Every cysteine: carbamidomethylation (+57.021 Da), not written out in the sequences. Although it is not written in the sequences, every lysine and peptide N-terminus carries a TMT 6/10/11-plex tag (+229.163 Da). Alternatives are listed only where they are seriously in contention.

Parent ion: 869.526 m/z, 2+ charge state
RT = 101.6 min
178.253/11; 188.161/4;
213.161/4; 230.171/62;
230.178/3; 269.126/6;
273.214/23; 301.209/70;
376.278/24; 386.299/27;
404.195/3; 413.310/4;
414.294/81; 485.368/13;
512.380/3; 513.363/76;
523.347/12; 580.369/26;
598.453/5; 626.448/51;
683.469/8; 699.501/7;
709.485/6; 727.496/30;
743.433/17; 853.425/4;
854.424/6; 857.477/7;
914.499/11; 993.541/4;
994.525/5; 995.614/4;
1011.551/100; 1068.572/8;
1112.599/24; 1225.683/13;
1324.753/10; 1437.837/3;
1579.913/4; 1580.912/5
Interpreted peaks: 376.278 [y1 +K], 523.347 [y2 +F], 580.369 [y3 +G], 743.433 [y4 +Y], 857.477 [y5 +N], 914.499 [y6 +G], 1011.551 [y7 +P], 1112.599 [y8 +T], 1225.683 [y9 +L], 1324.753 [y10 +V], 1437.837 [y11 +I], 301.209 [b1 +A], 414.294 [b2 +I], 513.363 [b3 +V], 626.448 [b4 +L], 727.496 [b5 +T], 995.614 [b8 +PGN], 994.525 [y7-NH3], 709.485 [b5-H2O], 273.214 [a1], 386.299 [a2], 485.368 [a3], 598.453 [a4], 699.501 [a5], 213.161 [IV internal], 269.126 [PGN internal], 230.171 [intact tag]
Candidates, best first:
  AIVLTPGNYGFK, 99%
Molecular formula: C77[13C]8H134N16[15N]2O20 | Theoretical neutral mass: 1737.0231 Da | Share of listed intensity explained: 91% | Cleavages seen: 11 of 11 | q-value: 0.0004 | Protein: Cobalt-precorrin-5B C(1)-methyltransferase (cbiD, Q24Q31) | Organism: Desulfitobacterium hafniense

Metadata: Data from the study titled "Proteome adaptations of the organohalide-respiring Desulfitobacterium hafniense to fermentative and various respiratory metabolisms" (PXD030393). Source species: Desulfitobacterium hafniense DCB-2. Sample conditions: strain: DCB-2; material: cells; extract: OFF-Gel peptide fraction; fraction: 12. The proteins had been digested by trypsin. Fragment spectra were generated by HCD and measured on Orbitrap Fusion Lumos.